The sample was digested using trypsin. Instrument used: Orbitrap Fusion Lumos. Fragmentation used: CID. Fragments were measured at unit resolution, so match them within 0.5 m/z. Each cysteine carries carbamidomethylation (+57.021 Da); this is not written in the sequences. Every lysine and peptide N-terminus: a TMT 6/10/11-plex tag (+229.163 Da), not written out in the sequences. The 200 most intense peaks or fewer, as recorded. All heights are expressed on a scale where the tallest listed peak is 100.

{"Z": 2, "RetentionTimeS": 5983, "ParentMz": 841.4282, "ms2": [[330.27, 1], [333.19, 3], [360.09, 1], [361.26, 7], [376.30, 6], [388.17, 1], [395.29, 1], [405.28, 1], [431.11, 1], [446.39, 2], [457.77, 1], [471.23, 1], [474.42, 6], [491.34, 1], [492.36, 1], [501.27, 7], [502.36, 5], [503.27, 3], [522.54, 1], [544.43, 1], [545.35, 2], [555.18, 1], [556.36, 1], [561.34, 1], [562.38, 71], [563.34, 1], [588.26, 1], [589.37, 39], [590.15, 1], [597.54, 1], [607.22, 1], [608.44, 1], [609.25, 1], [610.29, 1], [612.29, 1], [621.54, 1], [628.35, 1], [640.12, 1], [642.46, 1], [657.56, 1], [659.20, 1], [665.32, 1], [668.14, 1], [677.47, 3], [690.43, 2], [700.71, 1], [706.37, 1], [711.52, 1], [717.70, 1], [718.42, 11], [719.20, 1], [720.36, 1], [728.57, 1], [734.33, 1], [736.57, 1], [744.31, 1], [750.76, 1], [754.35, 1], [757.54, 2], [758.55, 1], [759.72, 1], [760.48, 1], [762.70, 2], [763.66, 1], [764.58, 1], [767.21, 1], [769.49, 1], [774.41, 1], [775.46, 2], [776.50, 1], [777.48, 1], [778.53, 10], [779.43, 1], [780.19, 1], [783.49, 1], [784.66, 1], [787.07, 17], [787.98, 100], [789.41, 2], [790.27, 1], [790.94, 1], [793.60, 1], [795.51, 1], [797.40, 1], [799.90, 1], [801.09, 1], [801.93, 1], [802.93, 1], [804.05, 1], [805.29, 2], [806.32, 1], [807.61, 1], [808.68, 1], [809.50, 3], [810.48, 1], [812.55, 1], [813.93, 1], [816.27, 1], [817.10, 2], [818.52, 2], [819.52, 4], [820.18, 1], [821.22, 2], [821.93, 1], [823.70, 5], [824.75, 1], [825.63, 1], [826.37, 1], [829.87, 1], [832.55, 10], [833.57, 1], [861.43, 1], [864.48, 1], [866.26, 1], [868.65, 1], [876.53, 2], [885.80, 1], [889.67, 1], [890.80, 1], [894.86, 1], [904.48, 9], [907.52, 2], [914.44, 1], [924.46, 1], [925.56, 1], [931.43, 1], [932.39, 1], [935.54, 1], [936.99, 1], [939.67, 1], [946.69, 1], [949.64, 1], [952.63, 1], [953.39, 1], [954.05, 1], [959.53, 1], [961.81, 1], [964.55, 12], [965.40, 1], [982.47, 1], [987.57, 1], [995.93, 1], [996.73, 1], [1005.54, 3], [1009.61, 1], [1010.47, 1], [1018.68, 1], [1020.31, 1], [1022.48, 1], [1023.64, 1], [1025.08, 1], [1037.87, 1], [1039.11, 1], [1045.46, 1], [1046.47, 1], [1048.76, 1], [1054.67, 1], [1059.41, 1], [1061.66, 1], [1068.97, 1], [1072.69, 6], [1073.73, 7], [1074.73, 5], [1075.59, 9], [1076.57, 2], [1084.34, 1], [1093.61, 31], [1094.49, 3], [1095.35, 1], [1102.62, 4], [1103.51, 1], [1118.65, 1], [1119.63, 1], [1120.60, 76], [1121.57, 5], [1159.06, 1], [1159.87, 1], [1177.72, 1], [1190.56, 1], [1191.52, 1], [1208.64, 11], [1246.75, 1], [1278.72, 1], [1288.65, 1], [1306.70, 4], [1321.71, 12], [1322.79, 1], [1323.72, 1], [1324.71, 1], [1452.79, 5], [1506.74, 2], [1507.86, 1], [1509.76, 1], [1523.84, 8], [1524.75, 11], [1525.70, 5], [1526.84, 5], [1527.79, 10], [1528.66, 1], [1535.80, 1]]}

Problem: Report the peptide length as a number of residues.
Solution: It contains 10 residues.

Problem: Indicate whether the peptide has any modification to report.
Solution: No.

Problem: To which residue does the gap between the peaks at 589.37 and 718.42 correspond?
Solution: The residue matching the gap of 129.05 is glutamate (E), residue mass 129.04.

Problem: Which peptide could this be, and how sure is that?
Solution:
#1 MIDEGETDWK [almost certain]

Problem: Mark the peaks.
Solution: a1 333.19 | b1 361.26 | y1 376.30 | b2 474.42 | y2 562.38 | y2 13C 563.34 | b3 589.37 | y3 677.47 | b4 718.42 | b5-H2O 757.54 | b5-H2O 13C 758.55 | y4 778.53 | y4 13C 779.43 | parent-H2O^2+ 832.55 | b6 904.48 | y6 964.55 | y6 13C 965.40 | b7 1005.54 | y7-H2O 1075.59 | y7-H2O 13C 1076.57 | y7 1093.61 | y7 13C 1094.49 | b8-H2O 1102.62 | b8-H2O 13C 1103.51 | b8 1120.60 | b8 13C 1121.57 | y8 1208.64 | b9 1306.70 | y9 1321.71 | y9 13C 1322.79